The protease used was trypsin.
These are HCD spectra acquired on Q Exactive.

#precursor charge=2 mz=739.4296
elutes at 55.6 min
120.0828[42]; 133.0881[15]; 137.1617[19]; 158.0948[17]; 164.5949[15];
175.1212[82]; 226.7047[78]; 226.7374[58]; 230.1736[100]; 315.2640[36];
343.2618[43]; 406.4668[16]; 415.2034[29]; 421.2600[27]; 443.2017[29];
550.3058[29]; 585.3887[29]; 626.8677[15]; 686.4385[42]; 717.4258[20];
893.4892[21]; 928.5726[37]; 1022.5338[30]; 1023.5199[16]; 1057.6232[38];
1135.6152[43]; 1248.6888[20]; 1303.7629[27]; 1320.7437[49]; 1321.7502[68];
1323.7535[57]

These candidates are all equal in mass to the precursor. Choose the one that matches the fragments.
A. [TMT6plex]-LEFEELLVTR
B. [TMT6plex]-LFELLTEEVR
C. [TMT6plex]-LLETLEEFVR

Pick C, [TMT6plex]-LLETLEEFVR. Looking at matched b and y ions, we get 4 for A, 4 for B and 12 for C.

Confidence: very likely, 90%
Explained peaks:
intact tag: 230.1736
y1: 175.1212
b1: 343.2618
y9: 1135.6152
Imm-F: 120.0828
b4: 686.4385
b7: 1057.6232
b6: 928.5726
a1: 315.2640
y8: 1022.5338
b3: 585.3887
y4: 550.3058
b9: 1303.7629
y3: 421.2600
y7: 893.4892
y1-17: 158.0948
y8 M+1: 1023.5199